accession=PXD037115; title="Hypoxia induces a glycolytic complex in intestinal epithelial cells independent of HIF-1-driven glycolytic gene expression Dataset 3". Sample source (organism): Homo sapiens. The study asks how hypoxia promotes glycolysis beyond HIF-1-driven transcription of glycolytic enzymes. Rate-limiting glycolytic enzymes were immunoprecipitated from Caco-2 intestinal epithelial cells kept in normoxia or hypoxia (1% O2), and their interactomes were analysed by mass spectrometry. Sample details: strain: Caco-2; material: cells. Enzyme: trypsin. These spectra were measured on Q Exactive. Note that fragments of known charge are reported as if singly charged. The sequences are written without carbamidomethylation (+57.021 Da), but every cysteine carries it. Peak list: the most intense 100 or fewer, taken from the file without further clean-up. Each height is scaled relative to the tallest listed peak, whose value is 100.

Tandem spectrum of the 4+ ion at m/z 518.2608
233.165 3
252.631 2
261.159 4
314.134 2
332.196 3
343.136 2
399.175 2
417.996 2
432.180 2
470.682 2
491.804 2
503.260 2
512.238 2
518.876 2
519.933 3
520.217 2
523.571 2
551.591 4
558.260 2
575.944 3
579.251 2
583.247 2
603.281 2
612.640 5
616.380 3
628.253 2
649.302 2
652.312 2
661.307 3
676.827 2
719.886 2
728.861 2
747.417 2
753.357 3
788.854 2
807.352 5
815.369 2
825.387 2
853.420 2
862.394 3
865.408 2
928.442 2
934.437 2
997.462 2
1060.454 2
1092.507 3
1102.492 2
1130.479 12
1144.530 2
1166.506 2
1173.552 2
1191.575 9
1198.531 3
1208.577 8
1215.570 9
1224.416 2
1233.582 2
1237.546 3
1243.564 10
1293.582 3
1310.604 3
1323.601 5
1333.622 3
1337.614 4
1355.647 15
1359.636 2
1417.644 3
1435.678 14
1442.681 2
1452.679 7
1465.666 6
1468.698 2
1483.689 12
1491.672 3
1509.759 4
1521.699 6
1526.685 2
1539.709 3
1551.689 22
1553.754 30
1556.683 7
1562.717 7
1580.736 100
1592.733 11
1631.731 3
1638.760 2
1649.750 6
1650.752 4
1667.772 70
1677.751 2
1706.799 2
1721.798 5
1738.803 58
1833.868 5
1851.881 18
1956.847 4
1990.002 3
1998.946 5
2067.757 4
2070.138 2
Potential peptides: not identified
Precursor neutral mass: 2069.014 Da